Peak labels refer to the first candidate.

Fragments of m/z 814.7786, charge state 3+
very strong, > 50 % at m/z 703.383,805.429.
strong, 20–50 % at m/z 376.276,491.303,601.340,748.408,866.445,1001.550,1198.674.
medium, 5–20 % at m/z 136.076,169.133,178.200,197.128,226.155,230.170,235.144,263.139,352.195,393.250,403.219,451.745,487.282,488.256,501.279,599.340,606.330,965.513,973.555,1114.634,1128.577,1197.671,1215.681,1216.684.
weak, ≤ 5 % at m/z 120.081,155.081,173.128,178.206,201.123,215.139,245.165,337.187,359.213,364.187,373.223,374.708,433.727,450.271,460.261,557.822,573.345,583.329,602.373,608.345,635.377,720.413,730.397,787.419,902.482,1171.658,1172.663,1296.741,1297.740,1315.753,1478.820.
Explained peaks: 805.429 [b5], 703.383 [y4], 1001.550 [b7], 748.408 [b4], 376.276 [y1], 866.445 [y5], 601.340 [b3], 491.303 [y2], 1198.674 [b9-H2O iso1], 1197.671 [b9-H2O], 230.170 [tag ion], 136.076 [immonium Y], 488.256 [b2], 606.330 [y3], 169.133 [internal PV-CO], 973.555 [a7], 965.513 [y6], 1128.577 [y7], 1114.634 [b8], 352.195 [y4++], 197.128 [internal PV], 235.144 [internal VY-CO], 263.139 [internal VY], 1216.684 [b9 iso1], 1215.681 [b9], 120.081 [immonium F], 573.345 [a3], 720.413 [a4], 902.482 [b6], 583.329 [b3-H2O], 201.123 [internal TV], 215.139 [internal LT], 433.727 [y5++], 364.187 [internal TVY], 787.419 [b5-H2O], 155.081 [internal GP], 359.213 [b1], 1297.740 [b10-H2O iso1], 460.261 [a2], 730.397 [b4-H2O], 1296.741 [b10-H2O], 173.128 [internal TV-CO]
Best hit: [+229.1629]-EEIFGPVLTVYVYPDDK[+229.1629]
Chance of being right: 99%
Elemental formula: C110[13C]8H178N20[15N]2O33
Error: +0.2 ppm
Explained intensity: 86%
Taxon: Mus musculus
Neutral mass: 2441.314 Da

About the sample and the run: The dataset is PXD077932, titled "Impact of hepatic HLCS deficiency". Taxonomy: Mus musculus. The sample: run type: fraction series; material: liver; genotype: Hlcs floxed; time: 24 h fasted; tmt mix: eGFP-injected control and iCre-injected Hlcs liver knockout; fraction: 9. The digest was prepared with trypsin. Acquired on Orbitrap Fusion Lumos with HCD.